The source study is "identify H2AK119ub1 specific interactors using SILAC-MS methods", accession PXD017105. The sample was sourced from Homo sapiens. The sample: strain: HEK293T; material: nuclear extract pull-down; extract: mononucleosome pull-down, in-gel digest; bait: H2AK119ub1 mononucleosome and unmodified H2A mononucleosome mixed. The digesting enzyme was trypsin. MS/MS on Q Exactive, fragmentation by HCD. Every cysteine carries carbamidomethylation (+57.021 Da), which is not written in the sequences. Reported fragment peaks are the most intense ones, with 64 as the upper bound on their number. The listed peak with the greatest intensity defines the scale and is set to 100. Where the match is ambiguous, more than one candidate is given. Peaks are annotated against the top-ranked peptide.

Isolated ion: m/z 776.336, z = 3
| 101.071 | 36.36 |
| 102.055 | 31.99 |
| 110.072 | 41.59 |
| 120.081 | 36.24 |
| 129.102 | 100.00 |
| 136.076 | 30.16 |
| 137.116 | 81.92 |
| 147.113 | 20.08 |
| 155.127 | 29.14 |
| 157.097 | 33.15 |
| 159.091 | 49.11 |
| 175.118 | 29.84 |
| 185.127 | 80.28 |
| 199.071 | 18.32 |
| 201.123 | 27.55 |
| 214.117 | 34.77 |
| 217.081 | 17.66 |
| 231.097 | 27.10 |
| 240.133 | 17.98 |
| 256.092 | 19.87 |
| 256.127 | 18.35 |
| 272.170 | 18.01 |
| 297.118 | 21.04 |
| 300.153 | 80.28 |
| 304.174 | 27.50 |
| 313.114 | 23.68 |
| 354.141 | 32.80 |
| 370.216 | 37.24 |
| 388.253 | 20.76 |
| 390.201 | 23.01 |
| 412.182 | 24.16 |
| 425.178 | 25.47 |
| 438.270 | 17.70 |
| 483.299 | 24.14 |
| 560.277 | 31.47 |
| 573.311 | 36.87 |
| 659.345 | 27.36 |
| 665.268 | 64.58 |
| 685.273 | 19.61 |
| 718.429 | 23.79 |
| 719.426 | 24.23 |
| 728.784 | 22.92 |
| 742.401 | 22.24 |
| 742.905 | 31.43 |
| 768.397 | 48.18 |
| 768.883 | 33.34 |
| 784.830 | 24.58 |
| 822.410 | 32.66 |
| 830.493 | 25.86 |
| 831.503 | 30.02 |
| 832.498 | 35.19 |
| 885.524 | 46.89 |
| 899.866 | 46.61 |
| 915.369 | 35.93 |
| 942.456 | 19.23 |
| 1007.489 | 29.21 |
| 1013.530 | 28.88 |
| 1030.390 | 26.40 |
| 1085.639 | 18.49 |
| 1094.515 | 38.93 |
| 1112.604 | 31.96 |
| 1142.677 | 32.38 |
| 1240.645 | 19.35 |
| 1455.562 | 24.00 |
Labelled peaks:
| m/z | ion |
|---|---|
| 129.102 | a2 |
| 185.127 | y1 |
| 300.153 | y2 |
| 899.866 | y16 2+ |
| 110.072 | imm(H) |
| 915.369 | y7 |
| 214.117 | b3 |
| 157.097 | b2 |
| 102.055 | imm(E) |
| 136.076 | imm(Y) |
| 1030.390 | y8 |
| 784.830 | y14 2+ |
| 412.182 | b5-H2O |
| 1455.562 | y13 |
Assignment: VGGSEVTELSGSGHDSSYYDDR(+10.01)
Match confidence: 90%
PTMs: a heavy SILAC label on R22
Calculated mass: 2325.9861 Da
Intensity explained: 29%
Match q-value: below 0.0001
Source protein: Bromodomain-containing protein 9 (BRD9, Q9H8M2)
Position in protein: 34-55
Taxon: Homo sapiens
Precursor neutral mass: 2325.986 Da
Stretches of unproven order: V1-G2, S4-V6, T7-E8, S10-H14, S16-D20